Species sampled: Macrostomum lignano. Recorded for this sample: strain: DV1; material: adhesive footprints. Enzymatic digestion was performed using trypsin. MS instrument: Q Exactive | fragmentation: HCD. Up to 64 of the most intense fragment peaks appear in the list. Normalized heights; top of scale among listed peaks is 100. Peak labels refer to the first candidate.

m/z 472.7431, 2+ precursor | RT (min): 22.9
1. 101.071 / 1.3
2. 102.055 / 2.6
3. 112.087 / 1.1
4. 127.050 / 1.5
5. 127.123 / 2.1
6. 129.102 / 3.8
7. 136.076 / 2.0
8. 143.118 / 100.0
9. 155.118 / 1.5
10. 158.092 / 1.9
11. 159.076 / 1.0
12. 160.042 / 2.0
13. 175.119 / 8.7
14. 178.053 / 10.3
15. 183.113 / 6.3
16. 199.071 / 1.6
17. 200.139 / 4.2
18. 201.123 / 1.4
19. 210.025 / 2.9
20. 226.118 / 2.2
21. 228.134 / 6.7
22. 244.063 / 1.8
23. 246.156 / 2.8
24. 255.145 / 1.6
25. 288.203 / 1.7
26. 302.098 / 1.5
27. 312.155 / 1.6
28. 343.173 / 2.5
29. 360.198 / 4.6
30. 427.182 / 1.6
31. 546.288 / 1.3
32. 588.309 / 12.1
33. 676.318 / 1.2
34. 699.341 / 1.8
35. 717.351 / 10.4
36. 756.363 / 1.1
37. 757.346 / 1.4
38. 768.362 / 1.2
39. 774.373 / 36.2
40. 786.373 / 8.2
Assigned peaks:
m/z 175.12: y1 +R
m/z 246.16: y2 +A
m/z 360.20: y3 +N
m/z 588.31: y5 +DL
m/z 717.35: y6 +E
m/z 774.37: y7 +G
m/z 228.13: b2 +(cam)-LG
m/z 158.09: y1-NH3
m/z 343.17: y3-NH3
m/z 756.36: y7-H2O
m/z 757.35: y7-NH3
m/z 143.12: a1
m/z 200.14: a2
m/z 302.10: internal GED
m/z 102.06: imm. E
m/z 112.09: imm. R-NH3
Peptide call: (cam)-LGEDLNAR
Match confidence: high, 85%
Other possibilities: something unlisted [very low, 15%]
Molecular formula: C38H65N13O15 | Mass error: -0.7 ppm | Matched intensity: 76% | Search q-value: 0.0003 | Order taken from the database: D4-L5